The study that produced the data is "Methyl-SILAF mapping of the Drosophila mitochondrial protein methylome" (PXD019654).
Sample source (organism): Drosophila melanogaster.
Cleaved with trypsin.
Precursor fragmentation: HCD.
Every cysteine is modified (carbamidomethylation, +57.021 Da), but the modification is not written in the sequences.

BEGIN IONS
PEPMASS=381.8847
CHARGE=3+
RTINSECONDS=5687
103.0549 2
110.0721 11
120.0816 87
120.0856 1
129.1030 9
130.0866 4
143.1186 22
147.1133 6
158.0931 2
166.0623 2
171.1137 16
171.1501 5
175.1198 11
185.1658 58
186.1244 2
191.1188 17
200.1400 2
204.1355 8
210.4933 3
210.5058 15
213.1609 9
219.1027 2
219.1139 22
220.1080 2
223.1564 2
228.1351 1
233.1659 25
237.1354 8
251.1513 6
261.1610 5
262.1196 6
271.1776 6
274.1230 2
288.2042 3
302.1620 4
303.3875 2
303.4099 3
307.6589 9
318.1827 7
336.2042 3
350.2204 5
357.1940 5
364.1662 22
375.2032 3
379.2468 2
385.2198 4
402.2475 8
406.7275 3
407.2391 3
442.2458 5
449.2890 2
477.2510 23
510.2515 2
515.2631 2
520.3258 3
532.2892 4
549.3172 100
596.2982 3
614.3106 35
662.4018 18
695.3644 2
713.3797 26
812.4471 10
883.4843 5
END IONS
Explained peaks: y_1 +K = 147.11, y_2 +G = 204.14, y_3 +C = 364.17, y_4 +L = 477.25, y_5 +H = 614.31, y_5 2+ = 307.66, y_6 +V = 713.38, y_6 2+ = 357.19, y_7 +V = 812.45, y_7 2+ = 406.73, y_8 +A = 883.48, y_8 2+ = 442.25, b_2 +LF = 261.16, y_1-H2O = 129.10, y_1-NH3 = 130.09, y_2-H2O = 186.12, a_2 = 233.17, internal-AV-CO = 143.12, internal-AV = 171.11, internal-FA-CO = 191.12, internal-FA = 219.11, internal-HL-CO = 223.16, internal-VH = 237.14, internal-HL = 251.15, internal-LC = 274.12, internal-FAV = 318.18, internal-VVH = 336.20, internal-VHL = 350.22, internal-AVVH = 407.24, internal-VVHL = 449.29, internal-VHLC = 510.25, imm. H = 110.07, imm. F = 120.08
Assignment: LFAVVHLCGK
Chance of being right: 0.99
Could also be: none
Mods: only the fixed ones
Formula: C53H86N14O12S
Theoretical neutral mass: 1142.6270 Da
Error: +4.6 ppm
Bonds covered: 8 of 9
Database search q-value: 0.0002
Precursor neutral mass: 1142.632 Da